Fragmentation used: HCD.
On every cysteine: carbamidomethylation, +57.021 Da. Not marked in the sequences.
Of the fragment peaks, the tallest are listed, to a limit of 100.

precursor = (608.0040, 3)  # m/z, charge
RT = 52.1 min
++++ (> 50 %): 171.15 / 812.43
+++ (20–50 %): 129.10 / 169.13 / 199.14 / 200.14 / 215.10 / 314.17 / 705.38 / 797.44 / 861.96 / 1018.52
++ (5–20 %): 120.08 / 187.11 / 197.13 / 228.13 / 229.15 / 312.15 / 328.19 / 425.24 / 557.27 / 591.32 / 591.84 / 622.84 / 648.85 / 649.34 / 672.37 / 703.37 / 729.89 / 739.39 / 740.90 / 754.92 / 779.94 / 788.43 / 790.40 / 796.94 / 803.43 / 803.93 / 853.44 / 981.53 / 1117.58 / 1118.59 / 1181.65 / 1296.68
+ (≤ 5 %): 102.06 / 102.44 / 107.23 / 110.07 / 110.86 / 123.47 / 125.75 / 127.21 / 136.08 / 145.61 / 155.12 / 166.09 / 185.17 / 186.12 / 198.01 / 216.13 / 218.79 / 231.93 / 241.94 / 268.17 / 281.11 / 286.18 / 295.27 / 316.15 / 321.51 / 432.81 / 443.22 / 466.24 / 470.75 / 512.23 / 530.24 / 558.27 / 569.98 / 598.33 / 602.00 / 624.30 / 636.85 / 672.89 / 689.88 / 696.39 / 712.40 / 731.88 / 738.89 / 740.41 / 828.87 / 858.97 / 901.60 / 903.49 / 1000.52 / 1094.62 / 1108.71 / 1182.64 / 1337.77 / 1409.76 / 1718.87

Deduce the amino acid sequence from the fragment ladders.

Neutral mass 1820.990 Da (precursor m/z 608.0040, 3+).

y series, read from the C-terminus, starting from water plus a proton (19.018):
y1 166.09: +147.07 = F
y2 281.11: +115.02 = D
y? 624.30: +343.19 = a gap of unknown composition
y? 853.44: +229.14 = a gap that could be K + T
y? 981.53: +128.09 = K
y? 1094.62: +113.09 = L/I
y? 1181.65: +87.03 = S
y? 1296.68: +115.03 = D
y? 1409.76: +113.08 = L/I
Step from the final y ion to the whole peptide (MH+): 412.24 = a gap of unknown composition

In the b series, reading runs from the N-terminus and begins at a proton (1.007):
b2 199.14: +198.13 = a gap consistent with V + V
b3 314.17: +115.03 = D

Across the two ladders, b 314.17 to the complement of y 1409.76: 99.07 = V

Reading, N- to C-terminus: <198.13>DVLDSLK<229.14><343.19>DF (unresolved stretches are given as masses). Any L could be I.

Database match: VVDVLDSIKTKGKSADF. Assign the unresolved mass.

198.13 Da is VV, whose residues add up to 198.137.
229.14 Da is TK, whose residues add up to 229.143.
343.19 Da is GKSA, whose residues add up to 343.186.
The peptide's calculated mass is 1820.988 Da.

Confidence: near certain
Interpreted peaks: 166.09: y1; 281.11: y2; 624.30: y6; 853.44: y8; 981.53: y9; 1094.62: y10; 1181.65: y11; 591.32: y11^2; 1296.68: y12; 648.85: y12^2; 1409.76: y13; 705.38: y13^2; 754.92: y14^2; 812.43: y15^2; 861.96: y16^2; 199.14: b2; 314.17: b3; 803.43: y15-H2O^2; 803.93: y15-NH3^2; 171.15: a2; 286.18: a3; 602.00: parent-H2O^3; 186.12: int KG; 187.11: int VD-CO; 215.10: int VD; 216.13: int KS; 316.15: int LDS; 328.19: int DVL; 120.08: immonium F